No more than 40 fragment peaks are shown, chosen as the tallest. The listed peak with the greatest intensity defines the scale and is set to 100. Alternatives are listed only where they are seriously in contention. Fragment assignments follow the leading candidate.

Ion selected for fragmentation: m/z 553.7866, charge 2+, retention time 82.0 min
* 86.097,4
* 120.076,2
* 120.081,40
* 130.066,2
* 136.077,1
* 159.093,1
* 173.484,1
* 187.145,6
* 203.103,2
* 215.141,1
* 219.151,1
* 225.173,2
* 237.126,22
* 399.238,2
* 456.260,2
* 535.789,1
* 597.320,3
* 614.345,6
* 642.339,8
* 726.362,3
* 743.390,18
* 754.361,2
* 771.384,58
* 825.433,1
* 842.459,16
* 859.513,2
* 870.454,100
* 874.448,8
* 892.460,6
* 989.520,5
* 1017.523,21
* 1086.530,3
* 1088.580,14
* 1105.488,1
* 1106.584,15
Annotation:
immonium L/I: 86.097
immonium F: 120.081
immonium W: 159.093
y2: 237.126
b3: 399.238
b4: 456.260
a5: 614.345
b5: 642.339
a6: 743.390
b6-NH3: 754.361
b6: 771.384
a7: 842.459
b7: 870.454
b8: 1017.523
Match: RLEGWEVFA [99%]
Mods: none
Precursor mass error: +2.7 ppm
Backbone bonds with an ion: 6 of 8
Protein's organism: Homo sapiens
Precursor neutral mass: 1105.559 Da

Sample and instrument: Taxonomy: Homo sapiens. Recorded for this sample: run type: fraction series; strain: SK-N-MC expressing HLA-A*02:01; material: cells; health: Ewing sarcoma; treatment: untreated; extract: HLA class I peptides (bb7.2 immunoprecipitation); fraction: 2. Digestion: none; peptides measured without protease treatment. Acquired on Orbitrap Fusion.